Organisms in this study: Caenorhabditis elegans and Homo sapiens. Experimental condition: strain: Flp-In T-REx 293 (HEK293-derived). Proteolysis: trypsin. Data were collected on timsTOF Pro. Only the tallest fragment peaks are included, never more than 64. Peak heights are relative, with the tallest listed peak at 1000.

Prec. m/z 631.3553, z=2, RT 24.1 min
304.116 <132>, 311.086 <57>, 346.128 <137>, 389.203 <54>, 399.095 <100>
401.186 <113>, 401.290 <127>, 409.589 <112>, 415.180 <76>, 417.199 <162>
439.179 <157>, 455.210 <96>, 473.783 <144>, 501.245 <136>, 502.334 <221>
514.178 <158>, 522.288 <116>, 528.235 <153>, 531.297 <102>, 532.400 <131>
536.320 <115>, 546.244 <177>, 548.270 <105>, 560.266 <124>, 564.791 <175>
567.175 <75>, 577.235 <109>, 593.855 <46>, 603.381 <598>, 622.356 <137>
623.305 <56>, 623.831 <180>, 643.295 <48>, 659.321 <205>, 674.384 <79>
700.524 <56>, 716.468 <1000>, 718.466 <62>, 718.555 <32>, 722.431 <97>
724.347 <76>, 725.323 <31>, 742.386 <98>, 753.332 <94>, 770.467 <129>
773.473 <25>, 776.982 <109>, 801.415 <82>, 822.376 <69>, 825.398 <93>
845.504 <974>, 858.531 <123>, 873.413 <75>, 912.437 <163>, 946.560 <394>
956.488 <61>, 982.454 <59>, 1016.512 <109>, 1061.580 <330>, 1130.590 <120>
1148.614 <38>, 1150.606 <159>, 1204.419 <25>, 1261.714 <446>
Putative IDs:
1) LSDTELTTLLR (prob. 99%)
Modifications: none; Monoisotopic mass: 1260.6925 Da; Precursor error: +2.8 ppm; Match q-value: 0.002; From protein: Emerin (EMD, P50402); Observed mass: 1260.696 Da; Specificity: one end was not made by the enzyme; Order not shown by the fragments: L9-R11
Annotated peaks:
m/z 304.116: SDT internal
m/z 346.128: DTE internal
m/z 389.203: a4
m/z 401.290: y3
m/z 417.199: b4
m/z 473.783: y8 2+
m/z 502.334: y4
m/z 522.288: y9-H2O 2+
m/z 528.235: b5-H2O
m/z 531.297: y9 2+
m/z 546.244: b5
m/z 603.381: y5
m/z 622.356: p-H2O 2+
m/z 659.321: b6
m/z 716.468: y6
m/z 845.504: y7
m/z 946.560: y8
m/z 956.488: b9-H2O
m/z 1061.580: y9
m/z 1130.590: y10-H2O
m/z 1148.614: y10